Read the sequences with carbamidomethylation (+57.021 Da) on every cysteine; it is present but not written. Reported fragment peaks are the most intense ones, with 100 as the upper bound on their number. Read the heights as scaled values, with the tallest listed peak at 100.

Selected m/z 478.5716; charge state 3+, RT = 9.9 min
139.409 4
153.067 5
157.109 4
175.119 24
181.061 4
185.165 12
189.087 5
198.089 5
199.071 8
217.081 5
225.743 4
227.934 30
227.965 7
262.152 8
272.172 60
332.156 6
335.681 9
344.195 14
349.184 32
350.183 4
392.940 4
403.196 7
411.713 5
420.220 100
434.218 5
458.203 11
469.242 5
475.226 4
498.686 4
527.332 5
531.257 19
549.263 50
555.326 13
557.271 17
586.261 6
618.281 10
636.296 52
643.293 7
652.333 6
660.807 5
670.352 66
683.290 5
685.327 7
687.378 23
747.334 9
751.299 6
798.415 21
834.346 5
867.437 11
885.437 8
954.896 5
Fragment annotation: 175.12 is y1 +R, 262.15 is y2 +S, 349.18 is y3 +S, 420.22 is y4 +A, 549.26 is y5 +E, 636.30 is y6 +S, 660.81 is y12^2, 555.33 is b5, 670.35 is b6 +D, 335.68 is b6^2, 798.42 is b7 +Q, 885.44 is b8 +S, 157.11 is y1-H2O, 332.16 is y3-NH3, 403.20 is y4-NH3, 531.26 is y5-H2O, 618.28 is y6-H2O, 747.33 is y7-NH3, 867.44 is b8-H2O, 434.22 is b8-H2O^2, 185.17 is a2, 527.33 is a5, 189.09 is internal-SE-CO, 199.07 is internal-SE-H2O, 217.08 is internal-SE, 458.20 is internal-RGED
Peptide call: LVRGEDQSEASSR
Certainty: firm, 99%
Other possibilities: none in contention
Elemental formula: C56H96N20O24
Bonds covered: 9 of 12
Species: Heterocephalus glaber
Residues the ladder does not order: V2-E5

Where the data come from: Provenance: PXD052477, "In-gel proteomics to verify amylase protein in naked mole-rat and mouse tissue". Species in the dataset: Mus musculus and Heterocephalus glaber. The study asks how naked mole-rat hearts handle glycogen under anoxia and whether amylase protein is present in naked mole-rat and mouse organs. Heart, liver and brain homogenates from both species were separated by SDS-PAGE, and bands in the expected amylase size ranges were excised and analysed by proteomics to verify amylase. Peptides were generated by digestion with trypsin. Setup: Orbitrap Exploris 480, HCD.